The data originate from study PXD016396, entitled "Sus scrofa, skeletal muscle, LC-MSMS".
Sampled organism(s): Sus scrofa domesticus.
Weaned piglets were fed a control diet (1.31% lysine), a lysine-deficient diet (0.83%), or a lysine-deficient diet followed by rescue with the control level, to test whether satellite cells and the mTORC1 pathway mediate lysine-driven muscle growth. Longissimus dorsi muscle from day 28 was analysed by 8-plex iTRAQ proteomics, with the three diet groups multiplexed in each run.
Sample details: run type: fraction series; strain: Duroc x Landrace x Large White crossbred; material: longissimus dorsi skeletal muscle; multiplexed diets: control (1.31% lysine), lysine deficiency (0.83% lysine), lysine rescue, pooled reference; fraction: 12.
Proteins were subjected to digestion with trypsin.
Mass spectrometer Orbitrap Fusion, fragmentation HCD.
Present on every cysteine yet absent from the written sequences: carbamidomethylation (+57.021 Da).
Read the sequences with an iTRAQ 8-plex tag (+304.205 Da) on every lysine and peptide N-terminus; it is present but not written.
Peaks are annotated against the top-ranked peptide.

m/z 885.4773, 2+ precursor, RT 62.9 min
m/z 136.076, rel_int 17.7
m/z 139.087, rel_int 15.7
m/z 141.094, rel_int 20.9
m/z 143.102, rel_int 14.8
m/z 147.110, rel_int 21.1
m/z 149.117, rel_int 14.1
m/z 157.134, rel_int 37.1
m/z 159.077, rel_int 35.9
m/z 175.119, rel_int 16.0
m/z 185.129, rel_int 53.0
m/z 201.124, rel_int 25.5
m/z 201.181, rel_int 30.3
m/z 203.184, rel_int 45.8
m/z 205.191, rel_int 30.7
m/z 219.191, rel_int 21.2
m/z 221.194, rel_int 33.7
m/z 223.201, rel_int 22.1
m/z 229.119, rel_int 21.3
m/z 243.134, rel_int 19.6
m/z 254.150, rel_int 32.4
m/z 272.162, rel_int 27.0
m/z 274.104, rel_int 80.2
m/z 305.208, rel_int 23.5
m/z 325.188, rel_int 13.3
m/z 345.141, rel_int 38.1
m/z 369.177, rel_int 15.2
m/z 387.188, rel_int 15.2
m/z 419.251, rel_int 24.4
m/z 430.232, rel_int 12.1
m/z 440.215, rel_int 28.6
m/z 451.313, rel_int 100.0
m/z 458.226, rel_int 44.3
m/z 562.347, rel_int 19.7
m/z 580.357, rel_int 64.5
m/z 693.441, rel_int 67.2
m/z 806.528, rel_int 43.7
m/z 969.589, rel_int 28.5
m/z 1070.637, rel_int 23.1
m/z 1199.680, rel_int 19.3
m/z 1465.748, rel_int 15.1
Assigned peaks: {"175.119": "y1 +R", "419.251": "b1 +N"}
Shortlist:
* NLCTLELFSVNR | low
Measured neutral mass: 1768.940 Da